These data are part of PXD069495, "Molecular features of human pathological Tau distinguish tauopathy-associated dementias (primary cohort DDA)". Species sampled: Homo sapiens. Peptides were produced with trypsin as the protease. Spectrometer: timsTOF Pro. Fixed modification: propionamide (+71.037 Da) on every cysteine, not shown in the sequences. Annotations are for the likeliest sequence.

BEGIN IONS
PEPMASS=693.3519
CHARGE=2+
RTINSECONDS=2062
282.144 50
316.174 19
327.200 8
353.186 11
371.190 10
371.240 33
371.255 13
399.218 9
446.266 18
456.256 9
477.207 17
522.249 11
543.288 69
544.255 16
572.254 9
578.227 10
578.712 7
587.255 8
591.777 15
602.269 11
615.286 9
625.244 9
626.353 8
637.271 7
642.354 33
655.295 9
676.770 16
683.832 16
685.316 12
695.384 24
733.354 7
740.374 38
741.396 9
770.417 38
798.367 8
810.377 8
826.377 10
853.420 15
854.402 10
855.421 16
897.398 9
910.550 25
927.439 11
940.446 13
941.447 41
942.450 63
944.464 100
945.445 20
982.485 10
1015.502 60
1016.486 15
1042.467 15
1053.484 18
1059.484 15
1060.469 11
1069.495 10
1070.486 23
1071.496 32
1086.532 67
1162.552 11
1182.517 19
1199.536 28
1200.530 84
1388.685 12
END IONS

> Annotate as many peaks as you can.
371.240 is y(3); 543.288 is y(5); 642.354 is y(6); 770.417 is y(7); 944.464 is y(8); 1015.502 is y(9); 1086.532 is y(10); 371.190 is b(4); 927.439 is y(8)-NH3; 1069.495 is y(10)-NH3; 282.144 is b(3)-H2O; 353.186 is b(4)-H2O; 826.377 is b(8)-NH3

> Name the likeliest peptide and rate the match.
{"EAVAACQVGDPVR": 0.99}

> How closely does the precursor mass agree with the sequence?
Error +8.9 ppm vs. calculated m/z 693.3457.

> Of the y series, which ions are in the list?
y3, y5, y6, y7, y8, y9 and y10.